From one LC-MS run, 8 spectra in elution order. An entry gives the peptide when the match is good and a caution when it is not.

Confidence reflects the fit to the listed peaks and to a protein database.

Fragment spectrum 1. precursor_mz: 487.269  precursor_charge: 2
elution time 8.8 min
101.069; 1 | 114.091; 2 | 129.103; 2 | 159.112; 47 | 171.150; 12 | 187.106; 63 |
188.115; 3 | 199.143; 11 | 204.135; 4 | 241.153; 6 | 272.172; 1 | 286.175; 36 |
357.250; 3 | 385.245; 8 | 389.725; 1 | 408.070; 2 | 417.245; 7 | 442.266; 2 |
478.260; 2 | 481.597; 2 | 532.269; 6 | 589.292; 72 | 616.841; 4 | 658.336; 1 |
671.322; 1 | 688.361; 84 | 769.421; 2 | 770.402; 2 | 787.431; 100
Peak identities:
204.135,y2
417.245,y5
532.269,y6
589.292,y7
688.361,y8
787.431,y9
187.106,b2
286.175,b3
385.245,b4
442.266,b5
770.402,b9
129.103,y1-H2O
769.421,y9-H2O
159.112,a2
357.250,a4
478.260,parent-H2O 2+
171.150,internal VV-CO
199.143,internal VV
Putative peptide: SVVVGDGGVGK 99%
Backbone bonds with an ion: 6 of 10 | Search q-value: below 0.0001

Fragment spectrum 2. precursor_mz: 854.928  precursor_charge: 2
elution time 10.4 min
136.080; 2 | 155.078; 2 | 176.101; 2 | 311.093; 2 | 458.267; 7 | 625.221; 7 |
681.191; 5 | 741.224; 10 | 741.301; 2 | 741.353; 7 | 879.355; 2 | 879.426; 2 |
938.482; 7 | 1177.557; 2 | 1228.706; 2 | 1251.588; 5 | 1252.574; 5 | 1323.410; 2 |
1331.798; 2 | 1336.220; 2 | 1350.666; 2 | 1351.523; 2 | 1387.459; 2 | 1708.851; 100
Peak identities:
458.267,y4
1251.588,b11
1350.666,b12
1708.851,parent
Putative peptide: HGQHHDLLPTDVPSR 60%

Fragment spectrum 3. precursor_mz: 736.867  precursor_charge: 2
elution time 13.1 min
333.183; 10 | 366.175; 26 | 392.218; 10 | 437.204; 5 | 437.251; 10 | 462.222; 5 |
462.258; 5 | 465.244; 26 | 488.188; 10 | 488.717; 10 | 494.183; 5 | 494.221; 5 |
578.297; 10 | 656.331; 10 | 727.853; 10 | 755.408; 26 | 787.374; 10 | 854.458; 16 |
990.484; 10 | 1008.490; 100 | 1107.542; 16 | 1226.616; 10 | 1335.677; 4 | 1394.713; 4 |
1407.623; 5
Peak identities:
1008.490,y8
1107.542,y9
366.175,b3
465.244,b4
990.484,y8-H2O
1226.616,y10-H2O
437.251,a4
727.853,parent-H2O 2+
578.297,internal PEIHT
Putative peptide: VEHVPEIHTFQH 60%

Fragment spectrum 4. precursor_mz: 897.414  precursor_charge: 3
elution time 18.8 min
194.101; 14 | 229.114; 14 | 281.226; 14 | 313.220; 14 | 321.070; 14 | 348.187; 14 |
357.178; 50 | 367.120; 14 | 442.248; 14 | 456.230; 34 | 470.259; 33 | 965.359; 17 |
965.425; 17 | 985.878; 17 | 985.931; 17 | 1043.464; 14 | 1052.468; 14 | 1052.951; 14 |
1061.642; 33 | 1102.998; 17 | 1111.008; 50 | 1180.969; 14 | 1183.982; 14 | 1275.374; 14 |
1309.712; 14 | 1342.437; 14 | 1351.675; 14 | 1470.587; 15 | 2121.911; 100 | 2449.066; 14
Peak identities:
348.187,y3
2121.911,y20
1111.008,y21 2+
2449.066,y23
357.178,b4
470.259,b5
1052.468,y20-H2O 2+
1052.951,y20-NH3 2+
Putative peptide: LGADIVPIDAEETDESDDGSANKNSK 60%

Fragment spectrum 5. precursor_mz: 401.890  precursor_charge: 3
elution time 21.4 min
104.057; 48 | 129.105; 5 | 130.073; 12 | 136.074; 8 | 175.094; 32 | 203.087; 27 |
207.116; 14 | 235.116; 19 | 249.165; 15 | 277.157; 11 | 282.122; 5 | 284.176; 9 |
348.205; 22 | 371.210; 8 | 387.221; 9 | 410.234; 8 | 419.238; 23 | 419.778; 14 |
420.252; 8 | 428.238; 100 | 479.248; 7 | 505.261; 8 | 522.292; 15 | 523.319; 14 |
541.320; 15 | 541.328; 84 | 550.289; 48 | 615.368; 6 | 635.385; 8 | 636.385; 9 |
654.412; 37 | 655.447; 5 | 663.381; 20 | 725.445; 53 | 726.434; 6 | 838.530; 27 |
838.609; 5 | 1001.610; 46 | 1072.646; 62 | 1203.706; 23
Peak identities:
284.176,y2
371.210,y3
428.238,y4
541.320,y5
654.412,y6
725.445,y7
838.530,y8
1072.646,y10
203.087,b2
129.105,y1-H2O
636.385,y6-H2O
175.094,a2
104.057,immonium M
Putative peptide: MAYLAIIGSHK 90%
Backbone bonds with an ion: 9 of 10 | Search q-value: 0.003

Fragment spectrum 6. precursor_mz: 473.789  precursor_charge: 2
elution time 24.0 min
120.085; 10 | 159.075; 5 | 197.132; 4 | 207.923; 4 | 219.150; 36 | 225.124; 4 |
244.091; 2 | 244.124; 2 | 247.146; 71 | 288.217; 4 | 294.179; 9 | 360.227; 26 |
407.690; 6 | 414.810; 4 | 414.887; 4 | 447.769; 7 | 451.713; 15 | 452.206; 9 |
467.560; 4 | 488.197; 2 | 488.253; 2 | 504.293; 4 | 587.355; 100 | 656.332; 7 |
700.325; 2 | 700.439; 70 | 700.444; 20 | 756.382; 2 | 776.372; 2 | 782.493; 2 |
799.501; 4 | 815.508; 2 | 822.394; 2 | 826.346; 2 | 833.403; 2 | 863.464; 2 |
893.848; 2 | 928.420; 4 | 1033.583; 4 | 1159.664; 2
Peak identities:
587.355,y5
294.179,y5 2+
700.439,y6
799.501,y7
247.146,b2
360.227,b3
219.150,a2
Putative peptide: FVLPTTLR 90%
Backbone bonds with an ion: 3 of 7 | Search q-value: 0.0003

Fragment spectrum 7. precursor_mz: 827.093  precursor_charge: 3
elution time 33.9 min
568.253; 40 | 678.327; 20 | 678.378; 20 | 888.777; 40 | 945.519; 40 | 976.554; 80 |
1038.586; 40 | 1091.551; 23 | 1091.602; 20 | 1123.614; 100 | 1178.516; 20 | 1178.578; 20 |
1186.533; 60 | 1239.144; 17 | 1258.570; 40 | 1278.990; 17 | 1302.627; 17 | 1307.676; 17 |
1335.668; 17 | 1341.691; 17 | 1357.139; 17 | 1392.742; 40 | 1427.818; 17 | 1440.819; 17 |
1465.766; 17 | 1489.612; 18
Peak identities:
1186.533,y11
1091.551,y19 2+
976.554,b8
1123.614,b9
1465.766,b13
Putative peptide: AIIHELLWFVAGDTDANHLSEK 60%

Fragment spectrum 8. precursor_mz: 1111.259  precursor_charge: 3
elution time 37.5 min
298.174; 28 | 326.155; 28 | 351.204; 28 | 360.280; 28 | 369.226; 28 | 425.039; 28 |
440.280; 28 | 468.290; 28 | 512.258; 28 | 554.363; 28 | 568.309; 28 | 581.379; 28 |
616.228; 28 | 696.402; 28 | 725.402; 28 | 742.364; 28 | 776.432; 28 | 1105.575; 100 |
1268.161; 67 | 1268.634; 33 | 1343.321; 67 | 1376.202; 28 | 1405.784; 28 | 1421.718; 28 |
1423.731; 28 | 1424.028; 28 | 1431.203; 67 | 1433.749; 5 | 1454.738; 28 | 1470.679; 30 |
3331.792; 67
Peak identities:
1105.575,y20 2+
1268.161,y23 2+
1376.202,y25 2+
468.290,b5
696.402,b7
776.432,b15 2+
1423.731,y26-H2O 2+
1405.784,b14-H2O
1421.718,b27-H2O 2+
Putative peptide: VPASLLDTPLDTSLKPNDPDAQEEVVDLVLK 60%

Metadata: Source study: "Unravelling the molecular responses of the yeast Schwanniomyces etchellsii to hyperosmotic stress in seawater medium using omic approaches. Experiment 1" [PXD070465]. Recorded for this sample: organism: Schwanniomyces etchellsii; strain: CECT 11406; material: yeast cells. The protease used was trypsin. Instrument: TripleTOF 6600+.